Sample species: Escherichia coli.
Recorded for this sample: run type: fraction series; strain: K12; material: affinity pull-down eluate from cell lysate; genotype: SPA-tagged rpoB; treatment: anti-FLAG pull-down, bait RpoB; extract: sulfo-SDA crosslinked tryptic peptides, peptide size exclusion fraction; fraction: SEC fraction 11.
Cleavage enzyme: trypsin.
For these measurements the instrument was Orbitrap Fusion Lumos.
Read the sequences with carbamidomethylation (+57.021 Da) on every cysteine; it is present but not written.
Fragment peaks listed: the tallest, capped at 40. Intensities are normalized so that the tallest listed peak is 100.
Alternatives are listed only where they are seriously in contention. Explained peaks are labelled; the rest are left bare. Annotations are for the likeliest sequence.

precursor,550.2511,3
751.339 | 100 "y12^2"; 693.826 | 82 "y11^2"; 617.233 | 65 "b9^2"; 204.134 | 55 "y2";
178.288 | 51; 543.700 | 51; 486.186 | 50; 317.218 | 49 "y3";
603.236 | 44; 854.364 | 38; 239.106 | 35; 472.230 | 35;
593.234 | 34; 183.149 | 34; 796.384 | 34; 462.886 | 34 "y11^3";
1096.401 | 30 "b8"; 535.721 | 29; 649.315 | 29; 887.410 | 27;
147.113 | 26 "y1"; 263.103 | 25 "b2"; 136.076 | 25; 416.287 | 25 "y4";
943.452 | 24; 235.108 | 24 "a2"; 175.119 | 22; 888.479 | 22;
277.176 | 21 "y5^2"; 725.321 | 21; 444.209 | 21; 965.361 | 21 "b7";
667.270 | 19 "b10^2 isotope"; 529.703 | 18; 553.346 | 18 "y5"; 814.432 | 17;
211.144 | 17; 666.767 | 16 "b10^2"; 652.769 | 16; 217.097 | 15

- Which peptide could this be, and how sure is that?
  FDCRPCEMHVIGK (0.99)